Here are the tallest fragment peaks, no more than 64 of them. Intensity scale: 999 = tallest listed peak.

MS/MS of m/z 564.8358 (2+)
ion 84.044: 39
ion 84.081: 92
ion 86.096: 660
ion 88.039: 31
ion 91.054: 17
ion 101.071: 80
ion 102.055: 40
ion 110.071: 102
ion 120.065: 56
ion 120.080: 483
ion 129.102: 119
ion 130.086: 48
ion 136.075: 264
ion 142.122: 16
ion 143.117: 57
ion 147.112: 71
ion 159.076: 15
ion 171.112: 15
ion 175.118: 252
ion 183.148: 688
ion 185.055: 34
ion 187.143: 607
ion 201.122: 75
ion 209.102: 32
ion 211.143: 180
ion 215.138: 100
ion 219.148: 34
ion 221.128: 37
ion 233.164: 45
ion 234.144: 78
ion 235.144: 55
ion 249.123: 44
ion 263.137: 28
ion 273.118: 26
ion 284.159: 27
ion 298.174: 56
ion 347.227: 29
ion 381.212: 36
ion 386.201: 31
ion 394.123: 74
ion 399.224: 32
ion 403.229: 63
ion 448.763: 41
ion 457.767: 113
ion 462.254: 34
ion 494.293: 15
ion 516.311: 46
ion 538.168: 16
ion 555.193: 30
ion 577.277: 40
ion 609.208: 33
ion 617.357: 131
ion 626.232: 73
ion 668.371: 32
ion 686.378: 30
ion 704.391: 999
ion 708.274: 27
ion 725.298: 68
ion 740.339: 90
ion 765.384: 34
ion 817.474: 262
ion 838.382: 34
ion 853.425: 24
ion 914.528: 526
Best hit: TLPISTILDR [0.99]
Theoretical neutral mass: 1127.6550 Da
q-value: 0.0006
Neutral mass: 1127.657 Da
Order not fixed by the main ion series: T1-L2, L8-D9
Peak identities: 86.096 [imm. L/I] | 88.039 [imm. D] | 175.118 [y1+] | 183.148 [internal LP-CO] | 187.143 [a2+] | 201.122 [internal IS] | 211.143 [internal LP] | 215.138 [b2+] | 273.118 [y2-NH3+] | 298.174 [internal PIS] | 386.201 [y3-NH3+] | 399.224 [internal PIST] | 403.229 [y3+] | 448.763 [y8-H2O++] | 457.767 [y8++] | 494.293 [b5-H2O+] | 516.311 [y4+] | 617.357 [y5+] | 686.378 [y6-H2O+] | 704.391 [y6+] | 817.474 [y7+] | 914.528 [y8+]

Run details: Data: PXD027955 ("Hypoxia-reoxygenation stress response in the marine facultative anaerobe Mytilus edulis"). Sample from Mytilus edulis. Experimental condition: material: digestive gland mitochondria; extract: phosphoprotein enrichment; treatment: normoxic control. Peptides were generated by digestion with trypsin. Note that the instrument was Q Exactive.